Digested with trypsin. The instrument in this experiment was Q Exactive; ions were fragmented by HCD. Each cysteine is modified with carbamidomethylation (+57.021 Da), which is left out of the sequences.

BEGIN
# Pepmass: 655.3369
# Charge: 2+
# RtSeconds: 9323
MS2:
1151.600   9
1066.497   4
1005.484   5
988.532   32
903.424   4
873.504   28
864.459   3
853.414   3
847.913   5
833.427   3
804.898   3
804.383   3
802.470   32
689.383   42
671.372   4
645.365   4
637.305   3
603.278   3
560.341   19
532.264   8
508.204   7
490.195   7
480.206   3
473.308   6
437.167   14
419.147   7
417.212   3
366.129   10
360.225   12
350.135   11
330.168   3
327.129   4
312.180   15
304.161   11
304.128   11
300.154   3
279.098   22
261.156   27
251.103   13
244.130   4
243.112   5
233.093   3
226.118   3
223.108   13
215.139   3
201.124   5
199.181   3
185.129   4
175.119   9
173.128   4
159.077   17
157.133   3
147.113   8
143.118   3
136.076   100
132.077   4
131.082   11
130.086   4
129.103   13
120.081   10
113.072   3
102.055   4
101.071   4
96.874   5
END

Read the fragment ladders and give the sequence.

For precursor m/z 655.3369 and charge 2+: neutral mass 1308.659 Da.

y series | from C-terminus | start H2O + H+ (19.018):
y1 147.113: +128.095 = K
y2 261.156: +114.043 = N
y3 360.225: +99.069 = V
y4 473.308: +113.083 = L/I
y5 560.341: +87.033 = S
y6 689.383: +129.042 = E
y7 802.470: +113.087 = L/I
y8 873.504: +71.034 = A
y9 988.532: +115.028 = D
y10 1151.600: +163.068 = Y
Last y ion to whole peptide (MH+): 158.07 = a gap that may be A + S, or G + T (this step gives no order)

b-ion series, N-terminus onward, starting at 1.007 (a proton):
b2 159.077: +158.070 = a gap that may be A + S, or G + T (this step gives no order)
b4 437.167: +278.090 = a gap that may be D + Y, or F + M, or M + M(+15.99) (this step gives no order)
b5 508.204: +71.037 = A

So far the sequence reads [158.070 Da]YDALESLVNK, with masses in place of the unread parts. Mass does not tell L from I, so L stands for either.

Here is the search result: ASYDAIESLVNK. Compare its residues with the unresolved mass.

AS accounts for the 158.070 gap (calc. 158.069).
Calculated mass 1308.656 Da; observed 1308.659 Da.

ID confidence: 99%
Peak identities: 147.113 is y1, 261.156 is y2, 360.225 is y3, 473.308 is y4, 560.341 is y5, 689.383 is y6, 802.470 is y7, 873.504 is y8, 988.532 is y9, 1151.600 is y10, 159.077 is b2, 437.167 is b4, 508.204 is b5, 129.103 is y1-18, 130.086 is y1-17, 244.130 is y2-17, 671.372 is y6-18, 304.128 is b3-18, 490.195 is b5-18, 603.278 is b6-18, 131.082 is a2, 480.206 is a5, 157.133 is internal-AI-28, 173.128 is internal-SL-28, 185.129 is internal-AI, 201.124 is internal-SL, 223.108 is internal-SY-28, 233.093 is internal-SY-18, 251.103 is internal-SY, 279.098 is internal-YD, 300.154 is internal-DAI, 330.168 is internal-IES, 350.135 is internal-YDA, 366.129 is internal-SYD, 102.055 is imm(E), 136.076 is imm(Y)